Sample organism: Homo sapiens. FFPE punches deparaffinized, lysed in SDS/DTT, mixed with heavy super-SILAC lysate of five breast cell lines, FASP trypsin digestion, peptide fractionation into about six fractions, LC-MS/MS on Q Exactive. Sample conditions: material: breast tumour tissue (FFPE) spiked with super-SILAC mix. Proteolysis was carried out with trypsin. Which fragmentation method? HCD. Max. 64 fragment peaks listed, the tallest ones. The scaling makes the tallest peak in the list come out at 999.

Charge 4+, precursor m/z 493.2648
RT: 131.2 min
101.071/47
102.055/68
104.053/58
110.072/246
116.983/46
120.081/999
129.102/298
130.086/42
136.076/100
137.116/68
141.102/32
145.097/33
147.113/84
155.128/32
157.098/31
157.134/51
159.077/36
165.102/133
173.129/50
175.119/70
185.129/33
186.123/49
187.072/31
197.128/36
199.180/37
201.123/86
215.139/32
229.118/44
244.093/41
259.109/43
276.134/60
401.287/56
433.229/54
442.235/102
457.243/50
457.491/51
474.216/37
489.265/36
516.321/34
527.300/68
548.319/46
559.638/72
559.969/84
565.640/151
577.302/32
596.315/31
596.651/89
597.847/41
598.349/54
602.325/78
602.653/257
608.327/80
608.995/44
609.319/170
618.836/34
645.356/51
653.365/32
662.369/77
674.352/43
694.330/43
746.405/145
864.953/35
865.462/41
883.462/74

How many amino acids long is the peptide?
Length: 17 residues.

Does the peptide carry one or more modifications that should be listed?
No modifications to list.

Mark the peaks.
101.071: imm. Q
102.055: imm. E
110.072: imm. H
120.081: imm. F
159.077: DA-28 internal
175.119: y1
186.123: GK internal
187.072: DA internal
201.123: EV-28 internal
229.118: EV internal
244.093: QD internal
259.109: b2-17
276.134: b2
401.287: y3
433.229: y7-18^2
442.235: y7^2
516.321: y4
527.300: y14^3
548.319: y9^2
565.640: y15^3
597.847: y10^2
598.349: y10^2 M+1
608.327: y16^3
645.356: y5
653.365: y11-18^2
662.369: y11^2
746.405: y6
865.462: y7-18
883.462: y7

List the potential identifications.
FQDAGKEVIVHTEDIIR
ID confidence: confident, 99%